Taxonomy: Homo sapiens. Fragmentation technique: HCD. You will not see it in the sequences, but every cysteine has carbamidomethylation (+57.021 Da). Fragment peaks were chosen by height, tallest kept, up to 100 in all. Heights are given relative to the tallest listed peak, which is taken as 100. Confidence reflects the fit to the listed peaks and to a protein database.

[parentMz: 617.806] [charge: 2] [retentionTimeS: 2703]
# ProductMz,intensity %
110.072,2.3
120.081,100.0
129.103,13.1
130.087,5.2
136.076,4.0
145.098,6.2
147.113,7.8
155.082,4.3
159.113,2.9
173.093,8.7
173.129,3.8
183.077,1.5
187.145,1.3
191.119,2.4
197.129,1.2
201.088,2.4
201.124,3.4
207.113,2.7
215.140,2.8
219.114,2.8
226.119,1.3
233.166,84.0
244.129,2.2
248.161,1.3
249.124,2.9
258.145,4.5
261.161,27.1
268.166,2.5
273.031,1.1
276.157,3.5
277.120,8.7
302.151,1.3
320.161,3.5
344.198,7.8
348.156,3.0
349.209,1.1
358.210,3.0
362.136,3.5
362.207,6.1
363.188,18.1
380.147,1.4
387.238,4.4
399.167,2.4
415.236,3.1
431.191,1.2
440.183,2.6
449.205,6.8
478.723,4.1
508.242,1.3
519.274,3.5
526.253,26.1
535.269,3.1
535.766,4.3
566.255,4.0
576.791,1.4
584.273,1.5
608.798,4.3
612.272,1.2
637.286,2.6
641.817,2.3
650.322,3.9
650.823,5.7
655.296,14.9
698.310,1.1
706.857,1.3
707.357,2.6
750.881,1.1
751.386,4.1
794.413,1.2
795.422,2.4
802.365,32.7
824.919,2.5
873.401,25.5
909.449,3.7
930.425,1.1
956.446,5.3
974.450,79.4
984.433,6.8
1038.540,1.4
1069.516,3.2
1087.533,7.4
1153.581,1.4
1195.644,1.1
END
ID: FLTAFEYSEK, near certain
PTMs: none | Elemental formula: C59H83N11O18 | Explained intensity: 85% | Backbone bonds with an ion: 9 of 9 | Measured neutral mass: 1233.597 Da | Residues the ladder does not order: none
Fragment ions:
- imm. F, 120.081
- y1-H2O, 129.103
- y1-NH3, 130.087
- imm. Y, 136.076
- int. TA-CO, 145.098
- y1, 147.113
- int. TA-H2O, 155.082
- int. TA, 173.093
- int. LT-CO, 187.145
- int. AF-CO, 191.119
- int. LT-H2O, 197.129
- int. LT, 215.140
- int. AF, 219.114
- a2, 233.166
- int. FE-CO, 249.124
- y2-H2O, 258.145
- b2, 261.161
- y2, 276.157
- int. FE, 277.120
- int. TAF-H2O, 302.151
- int. TAF, 320.161
- b3-H2O, 344.198
- int. AFE, 348.156
- int. EYS-H2O, 362.136
- b3, 362.207
- y3, 363.188
- int. EYS, 380.147
- b4-H2O, 415.236
- int. FEY, 440.183
- int. TAFE, 449.205
- y8-H2O++, 478.723
- y4-H2O, 508.242
- y4, 526.253
- y9-H2O++, 535.269
- precursor-H2O++, 608.798
- y5-H2O, 637.286
- y5, 655.296
- y6, 802.365
- y7, 873.401
- y8-H2O, 956.446
- y8, 974.450
- y9-H2O, 1069.516
- y9, 1087.533